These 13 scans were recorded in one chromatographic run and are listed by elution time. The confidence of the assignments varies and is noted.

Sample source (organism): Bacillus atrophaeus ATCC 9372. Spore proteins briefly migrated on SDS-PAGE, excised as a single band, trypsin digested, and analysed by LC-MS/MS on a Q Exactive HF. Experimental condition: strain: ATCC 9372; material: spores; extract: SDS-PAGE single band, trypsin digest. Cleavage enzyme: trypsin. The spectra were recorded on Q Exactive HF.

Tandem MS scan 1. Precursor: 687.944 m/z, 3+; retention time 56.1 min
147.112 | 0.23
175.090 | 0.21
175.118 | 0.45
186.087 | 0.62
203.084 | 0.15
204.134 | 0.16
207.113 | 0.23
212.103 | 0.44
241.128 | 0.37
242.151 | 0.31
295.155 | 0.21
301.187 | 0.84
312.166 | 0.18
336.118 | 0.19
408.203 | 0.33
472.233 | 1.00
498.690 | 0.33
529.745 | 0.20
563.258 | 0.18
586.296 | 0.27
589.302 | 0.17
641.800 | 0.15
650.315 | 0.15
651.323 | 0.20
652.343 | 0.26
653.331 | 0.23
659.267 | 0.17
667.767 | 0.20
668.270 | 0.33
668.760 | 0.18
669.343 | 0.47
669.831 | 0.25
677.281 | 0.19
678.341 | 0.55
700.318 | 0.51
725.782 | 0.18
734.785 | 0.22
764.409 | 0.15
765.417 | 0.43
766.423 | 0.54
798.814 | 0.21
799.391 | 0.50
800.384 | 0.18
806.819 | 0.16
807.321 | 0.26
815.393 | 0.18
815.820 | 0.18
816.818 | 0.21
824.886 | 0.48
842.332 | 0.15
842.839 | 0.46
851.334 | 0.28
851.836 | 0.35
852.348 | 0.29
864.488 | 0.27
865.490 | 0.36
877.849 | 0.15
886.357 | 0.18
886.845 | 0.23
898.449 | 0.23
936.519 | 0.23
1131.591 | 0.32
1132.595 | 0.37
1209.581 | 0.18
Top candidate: GTAMAYDQIDGAPEERER plus an iron(III) ion in place of three protons (+52.911 Da), site not determined
Assignment confidence: 0.90
Annotation: y8 2+ 472.23, y1 175.12, b3-H2O 212.10, y14 2+ M+1 851.84, y6 2+ 408.20, y14 2+ 851.33, y10 2+ 586.30, y13-H2O 2+ M+1 807.32, y4 2+ 295.16, y9 2+ 529.75, y6 815.39, y13 2+ 815.82, y12-NH3 2+ 725.78, y4 589.30, y13-H2O 2+ 806.82, y11 2+ 650.32, y11-NH3 2+ 641.80, y14-H2O 2+ 842.33

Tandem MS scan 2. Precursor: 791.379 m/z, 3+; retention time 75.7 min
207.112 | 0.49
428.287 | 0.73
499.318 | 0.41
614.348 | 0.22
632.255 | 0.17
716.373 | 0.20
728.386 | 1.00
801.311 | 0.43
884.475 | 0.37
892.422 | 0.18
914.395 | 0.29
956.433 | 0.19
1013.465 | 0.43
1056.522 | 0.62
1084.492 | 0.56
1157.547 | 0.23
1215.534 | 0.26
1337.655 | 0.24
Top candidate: AYQEN(deam)GHIVAMTGDGVNDAPAIK
Assignment confidence: 0.95
Other contenders: AYQ(deam)ENGHIVAMTGDGVNDAPAIK (0.05)
Localization is not certain.
Modified residues: deamidation on N5
Residues the ladder does not order: A1-H7, G13-D14, G15-V16, P20-K23
Annotation under the best match: y7 728.39, y4 428.29, y11 1056.52, b10 1084.49, a2 207.11, b9 1013.47, b7 801.31, y5 499.32, y9 884.48, b8 914.40, b11 1215.53, y12 1157.55, y6 614.35

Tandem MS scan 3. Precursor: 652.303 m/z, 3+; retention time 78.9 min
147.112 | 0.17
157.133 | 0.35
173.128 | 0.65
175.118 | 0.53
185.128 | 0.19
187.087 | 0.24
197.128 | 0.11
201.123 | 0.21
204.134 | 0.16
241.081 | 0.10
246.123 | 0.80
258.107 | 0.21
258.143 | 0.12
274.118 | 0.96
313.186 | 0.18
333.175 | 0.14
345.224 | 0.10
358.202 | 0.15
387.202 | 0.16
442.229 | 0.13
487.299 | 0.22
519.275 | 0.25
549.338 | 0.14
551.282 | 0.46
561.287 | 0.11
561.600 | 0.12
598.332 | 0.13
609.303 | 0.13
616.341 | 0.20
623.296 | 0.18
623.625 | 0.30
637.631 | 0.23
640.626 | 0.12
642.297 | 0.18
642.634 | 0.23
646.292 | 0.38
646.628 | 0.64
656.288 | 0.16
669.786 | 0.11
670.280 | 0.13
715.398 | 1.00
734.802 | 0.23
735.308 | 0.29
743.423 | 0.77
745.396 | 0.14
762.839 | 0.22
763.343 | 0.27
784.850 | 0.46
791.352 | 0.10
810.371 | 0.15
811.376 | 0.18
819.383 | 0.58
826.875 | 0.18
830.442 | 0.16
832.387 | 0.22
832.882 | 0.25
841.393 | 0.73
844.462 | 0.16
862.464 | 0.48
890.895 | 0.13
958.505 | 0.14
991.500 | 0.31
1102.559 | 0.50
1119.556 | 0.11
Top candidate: SWIVNQQSTQEELAQR and a calcium ion in place of two protons (+37.947 Da), position not fixed by the fragments
Assignment confidence: 0.40
Annotation: b2 274.12, a2 246.12, y14 2+ 841.39, precursor-NH3 3+ 646.63, y1 175.12, y13 2+ 784.85, precursor-H2O 3+ 646.29, y12 2+ 735.31, y14-NH3 2+ 832.88, y4 487.30, y14-H2O 2+ 832.39, y5 616.34, int. LAQ 313.19, b3 387.20, y5-H2O 598.33, int. ELAQ 442.23, y11-NH3 2+ 669.79

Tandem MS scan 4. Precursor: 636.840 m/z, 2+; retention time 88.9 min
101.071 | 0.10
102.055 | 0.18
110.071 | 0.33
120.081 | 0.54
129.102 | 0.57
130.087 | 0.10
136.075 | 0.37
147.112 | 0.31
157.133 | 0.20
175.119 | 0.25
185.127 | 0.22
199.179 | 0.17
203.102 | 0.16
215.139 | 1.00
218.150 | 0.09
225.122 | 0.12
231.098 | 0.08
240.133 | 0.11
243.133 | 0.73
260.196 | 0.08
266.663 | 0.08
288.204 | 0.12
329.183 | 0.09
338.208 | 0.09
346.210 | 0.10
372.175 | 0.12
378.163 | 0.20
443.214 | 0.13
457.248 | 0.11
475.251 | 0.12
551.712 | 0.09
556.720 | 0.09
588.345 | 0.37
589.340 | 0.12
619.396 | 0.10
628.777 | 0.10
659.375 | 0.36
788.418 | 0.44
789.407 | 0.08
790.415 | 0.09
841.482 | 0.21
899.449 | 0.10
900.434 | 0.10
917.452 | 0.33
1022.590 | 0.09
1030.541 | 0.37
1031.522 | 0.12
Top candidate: EILEEALQ(deam)QAK
Assignment confidence: 0.95
Other contenders: EILEEALQQ(deam)AK (0.05)
Localization is not certain.
Modified residues: deamidation on Q8
Residues the ladder does not order: E1-I2
Annotation under the best match: a2 215.14, b2 243.13, y1-H2O 129.10, y7 788.42, y9 1030.54, y5 588.35, y6 659.38, y8 917.45, y1 147.11, int. AL 185.13, int. AL-CO 157.13, a1 102.06, int. LEEA 443.21, y4 475.25, int. LEE 372.18, b2-H2O 225.12, y1-NH3 130.09, immonium Q 101.07, y3 346.21, y8-NH3 900.43, y8-H2O 899.45, y2 218.15, b3-H2O 338.21, y3-NH3 329.18

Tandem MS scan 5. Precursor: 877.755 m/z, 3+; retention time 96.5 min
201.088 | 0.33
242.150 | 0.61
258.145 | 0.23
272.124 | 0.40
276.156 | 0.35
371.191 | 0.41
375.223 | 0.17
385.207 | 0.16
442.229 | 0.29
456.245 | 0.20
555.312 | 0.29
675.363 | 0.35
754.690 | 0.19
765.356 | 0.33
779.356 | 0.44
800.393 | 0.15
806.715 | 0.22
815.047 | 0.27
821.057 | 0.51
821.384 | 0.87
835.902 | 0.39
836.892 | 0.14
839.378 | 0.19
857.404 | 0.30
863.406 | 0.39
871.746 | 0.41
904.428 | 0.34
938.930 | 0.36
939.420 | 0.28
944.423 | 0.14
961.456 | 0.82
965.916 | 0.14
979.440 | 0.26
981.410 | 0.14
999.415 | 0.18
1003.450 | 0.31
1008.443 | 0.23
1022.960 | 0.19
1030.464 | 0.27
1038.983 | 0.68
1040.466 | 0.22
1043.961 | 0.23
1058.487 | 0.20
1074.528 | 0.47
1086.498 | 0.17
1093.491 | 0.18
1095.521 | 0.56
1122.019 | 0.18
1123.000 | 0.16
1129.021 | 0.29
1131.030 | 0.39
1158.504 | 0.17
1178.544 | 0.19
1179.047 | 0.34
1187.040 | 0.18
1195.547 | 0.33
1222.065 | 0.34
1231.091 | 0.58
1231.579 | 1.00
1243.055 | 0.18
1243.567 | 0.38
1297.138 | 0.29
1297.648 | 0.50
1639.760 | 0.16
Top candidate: AVAEALAEAKDTYSVIGGGDSAAAVEK with a calcium ion in place of two protons (+37.947 Da) (unlocalised)
Assignment confidence: 0.90
Annotation: y11 961.46, y21 2+ 1038.98, b3 242.15, y25 2+ 1231.09, y22 2+ 1095.52, y12 1074.53, b15 2+ 779.36, b4 371.19, precursor-H2O 3+ 871.75, int. AEA 272.12, y23 2+ 1131.03, b16 2+ 835.90, b26 2+ M+1 1243.57, y19 2+ 938.93, y7 675.36, y2 276.16, b25 2+ M+1 1179.05, y10 904.43, y25-H2O 2+ 1222.07, y24 2+ 1195.55, int. AE 201.09, y20 2+ 1003.45, b6 555.31, b5 442.23, b24 2+ 1129.02, y21-NH3 2+ 1030.46, y2-H2O 258.15, y17 2+ 839.38, b25 2+ 1178.54, y24-NH3 2+ 1187.04, b23 2+ 1093.49, b26 2+ 1243.06, y23-H2O 2+ 1122.02, y3 375.22, y22-H2O 2+ 1086.50, int. AEAL 385.21, y11-NH3 944.42

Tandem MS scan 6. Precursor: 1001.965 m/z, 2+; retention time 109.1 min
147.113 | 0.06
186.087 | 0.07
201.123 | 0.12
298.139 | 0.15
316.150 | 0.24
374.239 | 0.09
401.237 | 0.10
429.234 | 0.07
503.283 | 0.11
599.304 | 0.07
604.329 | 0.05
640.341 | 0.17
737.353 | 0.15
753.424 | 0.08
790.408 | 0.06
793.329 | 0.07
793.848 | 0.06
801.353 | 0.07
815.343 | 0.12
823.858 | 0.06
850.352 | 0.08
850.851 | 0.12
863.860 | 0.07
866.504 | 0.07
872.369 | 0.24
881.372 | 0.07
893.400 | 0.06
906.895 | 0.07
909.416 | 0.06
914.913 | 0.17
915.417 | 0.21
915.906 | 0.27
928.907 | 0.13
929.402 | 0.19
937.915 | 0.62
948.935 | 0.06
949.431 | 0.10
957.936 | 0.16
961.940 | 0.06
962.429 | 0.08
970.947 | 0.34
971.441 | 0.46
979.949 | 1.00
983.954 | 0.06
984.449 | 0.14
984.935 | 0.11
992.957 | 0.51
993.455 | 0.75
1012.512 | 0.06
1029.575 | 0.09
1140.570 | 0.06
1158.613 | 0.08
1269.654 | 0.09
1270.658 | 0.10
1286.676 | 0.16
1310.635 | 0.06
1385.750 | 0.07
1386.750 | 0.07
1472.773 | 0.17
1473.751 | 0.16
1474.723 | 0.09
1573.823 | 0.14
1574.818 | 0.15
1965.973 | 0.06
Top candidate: no peptide assigned

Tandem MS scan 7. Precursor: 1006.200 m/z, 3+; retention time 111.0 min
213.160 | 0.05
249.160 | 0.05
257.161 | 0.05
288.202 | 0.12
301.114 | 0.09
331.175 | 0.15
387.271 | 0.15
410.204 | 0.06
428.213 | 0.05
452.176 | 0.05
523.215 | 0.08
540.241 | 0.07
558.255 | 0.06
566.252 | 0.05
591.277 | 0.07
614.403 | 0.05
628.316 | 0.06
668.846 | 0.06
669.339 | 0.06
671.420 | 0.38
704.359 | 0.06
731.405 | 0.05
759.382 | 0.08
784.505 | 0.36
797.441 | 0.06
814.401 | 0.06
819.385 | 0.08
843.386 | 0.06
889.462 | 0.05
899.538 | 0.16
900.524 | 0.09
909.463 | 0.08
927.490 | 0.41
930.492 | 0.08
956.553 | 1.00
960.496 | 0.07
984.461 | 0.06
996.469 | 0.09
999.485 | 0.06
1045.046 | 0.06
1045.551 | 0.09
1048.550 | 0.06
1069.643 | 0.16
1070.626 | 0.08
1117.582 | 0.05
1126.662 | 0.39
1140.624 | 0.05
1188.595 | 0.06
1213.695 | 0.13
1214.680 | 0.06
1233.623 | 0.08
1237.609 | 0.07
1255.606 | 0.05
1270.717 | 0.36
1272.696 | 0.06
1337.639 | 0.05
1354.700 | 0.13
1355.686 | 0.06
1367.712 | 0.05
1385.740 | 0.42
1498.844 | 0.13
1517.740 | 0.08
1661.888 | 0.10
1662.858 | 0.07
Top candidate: GNEASVAGKIPSGSVYIDGSGIGDIGNIVLR picked at isotope +1
Assignment confidence: 0.99
Modified residues: none
Residues the ladder does not order: G1-E3, A4-V6, A7-K9, P11-S14, N27-I28, L30-R31
Annotation: y9 956.55, y14 1385.74, b10 927.49, y11 1126.66, y6 671.42, y7 784.51, y13 1270.72, y8 899.54, y10 1069.64, y3 387.27, b15 1354.70, y12 1213.70, y15 1498.84, y2 288.20, y16 1661.89, y21 2+ M+1 1045.55, b3 301.11, b10-H2O 909.46, b16 1517.74, b16 2+ 759.38, b14-H2O 1237.61, int. PSGSVY 591.28, b6-H2O 540.24, y21 2+ 1045.05, b15-NH3 2+ 669.34, b9 814.40, b6 558.26, b14 2+ 628.32, b29-H2O 2+ 1355.69, b15-H2O 2+ 668.85, int. AGK 257.16, y14-H2O 1367.71, b14 1255.61, int. PSGSV 428.21, y5 614.40, int. IV 213.16

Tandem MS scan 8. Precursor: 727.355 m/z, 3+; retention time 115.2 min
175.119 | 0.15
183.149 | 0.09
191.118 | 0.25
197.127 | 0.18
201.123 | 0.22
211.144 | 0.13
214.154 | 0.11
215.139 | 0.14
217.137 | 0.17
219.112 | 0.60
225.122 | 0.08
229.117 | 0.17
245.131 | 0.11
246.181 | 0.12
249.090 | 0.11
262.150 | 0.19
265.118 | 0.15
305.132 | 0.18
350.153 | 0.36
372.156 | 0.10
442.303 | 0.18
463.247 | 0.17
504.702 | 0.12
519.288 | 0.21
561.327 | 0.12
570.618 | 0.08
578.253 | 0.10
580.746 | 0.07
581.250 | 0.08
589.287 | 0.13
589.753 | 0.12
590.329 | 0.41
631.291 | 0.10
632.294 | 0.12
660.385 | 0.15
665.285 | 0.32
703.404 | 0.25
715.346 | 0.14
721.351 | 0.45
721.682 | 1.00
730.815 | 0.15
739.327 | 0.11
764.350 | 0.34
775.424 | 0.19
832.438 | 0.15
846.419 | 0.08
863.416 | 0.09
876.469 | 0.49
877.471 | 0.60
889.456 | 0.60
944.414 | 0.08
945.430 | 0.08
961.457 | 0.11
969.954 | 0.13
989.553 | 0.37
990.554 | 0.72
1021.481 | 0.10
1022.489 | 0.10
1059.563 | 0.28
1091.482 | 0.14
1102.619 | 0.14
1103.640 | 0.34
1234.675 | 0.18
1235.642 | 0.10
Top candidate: QLNDQIEEIGIGEIASISGR and a calcium ion in place of two protons (+37.947 Da), position not fixed by the fragments
Assignment confidence: 0.40
Annotation: precursor-NH3 3+ 721.68, precursor-H2O 3+ 721.35, y6 590.33, y11 1059.56, y7 703.40, y5 519.29, y8 832.44, y1 175.12, y18 2+ 969.95, y18-NH3 2+ 961.46, a2 214.15, y16-H2O 2+ 846.42, b2-NH3 225.12

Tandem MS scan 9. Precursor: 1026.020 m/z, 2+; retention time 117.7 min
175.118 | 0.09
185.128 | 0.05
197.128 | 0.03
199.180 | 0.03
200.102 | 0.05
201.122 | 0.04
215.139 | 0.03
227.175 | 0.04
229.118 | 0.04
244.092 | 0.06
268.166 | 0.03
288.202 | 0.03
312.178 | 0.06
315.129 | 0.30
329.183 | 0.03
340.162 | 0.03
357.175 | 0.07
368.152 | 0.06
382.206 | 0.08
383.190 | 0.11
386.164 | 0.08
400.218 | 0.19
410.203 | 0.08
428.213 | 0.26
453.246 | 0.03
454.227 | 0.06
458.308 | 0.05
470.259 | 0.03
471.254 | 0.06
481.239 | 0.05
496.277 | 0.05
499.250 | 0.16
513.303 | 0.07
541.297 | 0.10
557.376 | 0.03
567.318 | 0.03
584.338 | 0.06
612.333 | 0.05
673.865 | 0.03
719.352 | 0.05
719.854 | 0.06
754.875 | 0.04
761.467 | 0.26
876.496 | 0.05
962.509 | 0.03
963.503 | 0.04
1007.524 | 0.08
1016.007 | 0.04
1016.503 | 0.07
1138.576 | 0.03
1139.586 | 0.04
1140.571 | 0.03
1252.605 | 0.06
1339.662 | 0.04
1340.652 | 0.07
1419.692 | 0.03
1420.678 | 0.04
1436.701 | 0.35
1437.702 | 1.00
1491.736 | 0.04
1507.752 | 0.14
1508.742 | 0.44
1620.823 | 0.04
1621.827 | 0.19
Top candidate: AGADIIAPSNMMDGFVAVIR picked at isotope +3
Assignment confidence: 0.65
Other contenders: AGADIIAPSN(deam)MMDGFVAVIR picked at isotope +2 (0.30)
Either deamidation, or the instrument picked a heavier isotope.
Annotation under the best match: y13 M+1 1437.70, y13 1436.70, b4 315.13, y7 761.47, b5 428.21, y15 M+1 1621.83, a5 400.22, y14 1507.75, b6 541.30, y1 175.12, y9 1007.52, b5-H2O 410.20, int. GADI 357.18, precursor-NH3 2+ M+1 1016.50, a6 513.30, int. GAD 244.09, y11 1252.61, a7 584.34, y8 876.50, b7 612.33, y4 458.31, b3 200.10, y15 1620.82, y10 M+1 1139.59, precursor-NH3 2+ 1016.01, y12 1339.66, y2 288.20, y10 1138.58, y5 557.38

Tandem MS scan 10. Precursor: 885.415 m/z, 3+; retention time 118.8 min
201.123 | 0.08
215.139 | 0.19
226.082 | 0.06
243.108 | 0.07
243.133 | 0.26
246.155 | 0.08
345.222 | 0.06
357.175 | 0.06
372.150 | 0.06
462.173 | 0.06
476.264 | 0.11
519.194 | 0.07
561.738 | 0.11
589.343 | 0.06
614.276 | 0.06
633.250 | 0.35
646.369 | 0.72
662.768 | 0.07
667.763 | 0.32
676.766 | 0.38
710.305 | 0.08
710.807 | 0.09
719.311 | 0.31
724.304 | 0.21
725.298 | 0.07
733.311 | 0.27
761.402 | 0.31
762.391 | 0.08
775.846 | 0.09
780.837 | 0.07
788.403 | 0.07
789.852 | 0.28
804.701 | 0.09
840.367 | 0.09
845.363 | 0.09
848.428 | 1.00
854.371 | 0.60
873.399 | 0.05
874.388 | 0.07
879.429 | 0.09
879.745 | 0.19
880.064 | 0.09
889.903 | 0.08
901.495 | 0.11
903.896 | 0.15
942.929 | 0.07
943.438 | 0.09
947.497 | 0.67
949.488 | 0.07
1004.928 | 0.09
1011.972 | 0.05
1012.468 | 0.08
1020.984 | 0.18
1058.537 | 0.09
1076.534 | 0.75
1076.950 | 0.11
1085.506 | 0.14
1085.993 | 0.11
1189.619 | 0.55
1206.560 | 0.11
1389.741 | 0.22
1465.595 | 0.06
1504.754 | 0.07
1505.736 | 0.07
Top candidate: IENQEGVDNIDSILEVSDGLMVAR and a calcium ion in place of two protons (+37.947 Da), position not fixed by the fragments
Assignment confidence: 0.90
Annotation: y8 848.43, y10 1076.53, y6 646.37, y9 947.50, y11 1189.62, y7 761.40, b2 243.13, y13 1389.74, a2 215.14, precursor-NH3 3+ 879.75, y19 2+ 1020.98, y20 2+ 1085.51, y22 2+ 1206.56, y4 476.26, y22 3+ 804.70, y17 2+ M+1 943.44, y10-H2O 1058.54, y2 246.16, y19-NH3 2+ 1012.47, int. SI 201.12, int. NQ 243.11, y17 2+ 942.93, y14 1504.75, y5 589.34, int. ENQ 372.15, b3 357.18, y3 345.22, b5 614.28, b13 1465.60, y19-H2O 2+ 1011.97

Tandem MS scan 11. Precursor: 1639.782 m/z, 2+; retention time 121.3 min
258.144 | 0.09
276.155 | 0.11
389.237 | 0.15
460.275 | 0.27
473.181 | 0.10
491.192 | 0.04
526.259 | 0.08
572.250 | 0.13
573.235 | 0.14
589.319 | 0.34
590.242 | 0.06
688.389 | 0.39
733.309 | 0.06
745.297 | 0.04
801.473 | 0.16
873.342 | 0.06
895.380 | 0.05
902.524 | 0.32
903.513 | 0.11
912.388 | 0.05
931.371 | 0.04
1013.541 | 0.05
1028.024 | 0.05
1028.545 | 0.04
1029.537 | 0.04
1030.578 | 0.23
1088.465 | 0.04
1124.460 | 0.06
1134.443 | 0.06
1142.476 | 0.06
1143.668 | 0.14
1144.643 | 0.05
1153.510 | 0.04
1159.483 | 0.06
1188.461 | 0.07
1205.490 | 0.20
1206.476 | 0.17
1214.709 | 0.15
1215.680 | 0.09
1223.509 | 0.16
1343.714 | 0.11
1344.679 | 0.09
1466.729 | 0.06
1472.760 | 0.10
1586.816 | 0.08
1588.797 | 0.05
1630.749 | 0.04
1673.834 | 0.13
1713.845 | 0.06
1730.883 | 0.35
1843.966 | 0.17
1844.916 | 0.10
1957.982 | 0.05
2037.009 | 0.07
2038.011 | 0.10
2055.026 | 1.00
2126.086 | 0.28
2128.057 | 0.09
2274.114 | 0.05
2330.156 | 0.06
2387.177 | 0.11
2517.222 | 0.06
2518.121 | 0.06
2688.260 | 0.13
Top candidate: GM(ox)NTAVGDEGGFAPNLGSNEEALQTIVEAIEK picked at isotope +1
Assignment confidence: 0.99
Modified residues: oxidation on M2
Residues the ladder does not order: G1-A5, G7-E9, G11-F12, E31-K32
Annotation: y19 2055.03, y6 688.39, y16 1730.88, y5 589.32, y8 902.52, y20 2126.09, y4 460.28, y9 1030.58, b13-H2O 1205.49, b13-NH3 1206.48, y17 1843.97, y7 801.47, b13 1223.51, y11 1214.71, y3 389.24, y10 1143.67, b6-NH3 573.24, y26 2688.26, y15 1673.83, b6-H2O 572.25, y2 276.16, y23 2387.18, y13 1472.76, y19-NH3 2038.01, b5-H2O 473.18, y2-H2O 258.14, y26 2+ 1344.68, b6-CH4SO 526.26, y14 1586.82, y22 2330.16, b9-H2O 873.34, b12-H2O 1134.44, y16-NH3 1713.85, y19 2+ 1028.02, y18 1957.98, y9-NH3 1013.54, b5 491.19, b12-CH4SO 1088.47, precursor-NH3 2+ 1630.75, b8-NH3 745.30

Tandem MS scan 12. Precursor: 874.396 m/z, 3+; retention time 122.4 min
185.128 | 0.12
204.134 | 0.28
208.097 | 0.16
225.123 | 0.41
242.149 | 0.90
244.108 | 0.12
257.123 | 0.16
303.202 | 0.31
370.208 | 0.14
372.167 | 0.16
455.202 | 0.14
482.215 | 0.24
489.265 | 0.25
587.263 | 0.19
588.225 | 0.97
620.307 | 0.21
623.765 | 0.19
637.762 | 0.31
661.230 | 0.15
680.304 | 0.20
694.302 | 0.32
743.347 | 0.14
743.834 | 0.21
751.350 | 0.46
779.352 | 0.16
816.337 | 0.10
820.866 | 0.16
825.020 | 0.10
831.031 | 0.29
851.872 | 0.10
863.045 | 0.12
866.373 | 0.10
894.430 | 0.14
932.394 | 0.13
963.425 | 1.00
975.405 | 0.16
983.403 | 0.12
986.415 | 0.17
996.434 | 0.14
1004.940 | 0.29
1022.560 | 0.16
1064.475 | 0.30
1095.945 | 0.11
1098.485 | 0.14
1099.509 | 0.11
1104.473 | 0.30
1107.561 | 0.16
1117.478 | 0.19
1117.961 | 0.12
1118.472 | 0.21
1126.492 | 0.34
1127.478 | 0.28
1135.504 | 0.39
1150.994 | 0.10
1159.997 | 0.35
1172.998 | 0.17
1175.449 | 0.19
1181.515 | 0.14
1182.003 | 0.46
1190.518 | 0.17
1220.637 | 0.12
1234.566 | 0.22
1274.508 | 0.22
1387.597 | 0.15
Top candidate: IQQGWFDFDVIVATPDMMGEVGK with a calcium ion in place of two protons (+37.947 Da) (unlocalised)
Assignment confidence: 0.90
Annotation: y9 963.43, b2 242.15, y7 751.35, y21-NH3 2+ 1182.00, b2-NH3 225.12, y11 1135.50, y20 2+ 1126.49, y3 303.20, y10 1064.48, y18 2+ 1004.94, y2 204.13, y5 489.27, y9 2+ 482.22, b10 1274.51, y6 620.31, y20-H2O 2+ 1117.48, b9 1175.45, y21 2+ 1190.52, int. QQ 257.12, int. QGW 372.17, b11 1387.60, int. PDMMGE 661.23, b3 370.21, b6-NH3 743.35, y21-H2O 2+ 1181.52, int. GW 244.11, y8 866.37

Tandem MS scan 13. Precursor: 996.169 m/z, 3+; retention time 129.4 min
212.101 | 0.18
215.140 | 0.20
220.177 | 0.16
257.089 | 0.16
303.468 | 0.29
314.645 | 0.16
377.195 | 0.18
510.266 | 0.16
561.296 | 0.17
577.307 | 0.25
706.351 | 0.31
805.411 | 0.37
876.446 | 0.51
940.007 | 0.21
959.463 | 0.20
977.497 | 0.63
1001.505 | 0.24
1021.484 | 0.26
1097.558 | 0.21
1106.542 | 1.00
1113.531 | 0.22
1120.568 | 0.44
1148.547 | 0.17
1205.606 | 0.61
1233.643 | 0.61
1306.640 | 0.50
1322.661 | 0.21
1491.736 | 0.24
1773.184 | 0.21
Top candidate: MPITEALHQVLFN(deam)GQTVETAVESLMAR
Assignment confidence: 0.75
Other contenders: MPITEALHQVLFNGQTVETAVESLMAR picked at isotope +1 (0.15)
Either deamidation, or the instrument picked a heavier isotope.
Annotation under the best match: y10 1106.54, y9 977.50, b11 1233.64, y11 1205.61, y8 876.45, y12 1306.64, b10 1120.57, y7 805.41, y6 706.35, b9 1021.48, y5 577.31, y14 1491.74, y3 377.20